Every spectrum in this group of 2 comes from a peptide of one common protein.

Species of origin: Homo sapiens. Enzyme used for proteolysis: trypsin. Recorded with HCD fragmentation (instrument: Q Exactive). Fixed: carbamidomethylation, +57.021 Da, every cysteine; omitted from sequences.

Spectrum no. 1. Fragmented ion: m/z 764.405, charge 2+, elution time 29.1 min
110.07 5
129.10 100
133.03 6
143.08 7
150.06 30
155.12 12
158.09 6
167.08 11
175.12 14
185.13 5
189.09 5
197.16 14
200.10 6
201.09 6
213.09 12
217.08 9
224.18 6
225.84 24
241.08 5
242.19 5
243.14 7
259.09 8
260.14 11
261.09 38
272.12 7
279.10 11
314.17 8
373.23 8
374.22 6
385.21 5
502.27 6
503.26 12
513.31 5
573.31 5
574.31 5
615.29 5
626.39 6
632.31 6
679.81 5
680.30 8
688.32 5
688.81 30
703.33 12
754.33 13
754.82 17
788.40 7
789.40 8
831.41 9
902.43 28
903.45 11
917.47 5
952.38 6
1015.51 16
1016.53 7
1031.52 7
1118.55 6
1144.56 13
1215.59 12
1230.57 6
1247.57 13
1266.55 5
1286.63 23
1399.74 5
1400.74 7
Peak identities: 175.12 [y1+ +R] | 374.22 [y3+ +QA] | 503.26 [y4+ +E] | 632.31 [y5+ +E] | 703.33 [y6+ +A] | 831.41 [y7+ +Q] | 902.43 [y8+ +A] | 1015.51 [y9+ +I] | 1144.56 [y10+ +E] | 1215.59 [y11+ +A] | 1286.63 [y12+ +A] | 1399.74 [y13+ +I] | 242.19 [b2+ +KI] | 513.31 [b5+ +AAE] | 626.39 [b6+ +I] | 158.09 [y1-NH3+] | 224.18 [b2-H2O+] | 272.12 [int AAE] | 314.17 [int AEI] | 385.21 [int IAAE] | 1400.74 [y13+ isotope]
Candidate: KIAAEIAQAEEQAR
Certainty: 99%
Other candidates: none

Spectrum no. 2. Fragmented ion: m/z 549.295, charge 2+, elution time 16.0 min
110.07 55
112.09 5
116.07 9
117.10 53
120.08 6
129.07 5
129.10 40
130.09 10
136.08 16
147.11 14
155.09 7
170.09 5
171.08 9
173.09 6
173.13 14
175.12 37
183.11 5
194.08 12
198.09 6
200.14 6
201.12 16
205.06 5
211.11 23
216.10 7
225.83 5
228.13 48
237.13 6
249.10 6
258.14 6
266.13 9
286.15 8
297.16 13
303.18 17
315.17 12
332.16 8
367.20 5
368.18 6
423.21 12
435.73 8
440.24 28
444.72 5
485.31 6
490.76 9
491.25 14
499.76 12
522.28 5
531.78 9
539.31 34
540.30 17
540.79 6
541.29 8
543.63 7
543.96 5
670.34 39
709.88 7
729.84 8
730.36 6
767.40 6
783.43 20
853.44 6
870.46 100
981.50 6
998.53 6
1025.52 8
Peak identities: 175.12 [y1+ +R] | 303.18 [y2+ +Q] | 440.24 [y3+ +H] | 539.31 [y4+ +V] | 670.34 [y5+ +M] | 783.43 [y6+ +L] | 870.46 [y7+ +S] | 435.73 [y7++] | 998.53 [y8+ +Q] | 499.76 [y8++] | 228.13 [b2+ +VQ] | 315.17 [b3+ +S] | 286.15 [y2-NH3+] | 423.21 [y3-NH3+] | 522.28 [y4-NH3+] | 853.44 [y7-NH3+] | 981.50 [y8-NH3+] | 490.76 [y8-H2O++] | 491.25 [y8-NH3++] | 211.11 [b2-NH3+] | 297.16 [b3-H2O+] | 200.14 [a2+] | 540.79 [precursor-NH3++] | 173.13 [int SL-CO] | 183.11 [int SL-H2O] | 198.09 [int QS-H2O] | 201.12 [int SL] | 216.10 [int QS] | 237.13 [int VH] | 266.13 [int HQ] | 332.16 [int SLM] | 110.07 [imm H] | 112.09 [imm R-NH3] | 541.29 [precursor-NH3++ isotope]
Candidate: VQSLMVHQR
Certainty: 99%
Other candidates: none

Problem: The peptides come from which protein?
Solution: SWI/SNF-related matrix-associated actin-dependent regulator of chromatin subfamily E member 1 (SMARCE1, Q969G3).

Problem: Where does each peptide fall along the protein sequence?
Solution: VQSLMVHQR (231-239), KIAAEIAQAEEQAR (284-297).

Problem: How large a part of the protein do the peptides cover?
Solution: covered=23; length=411 residues; coverage=6%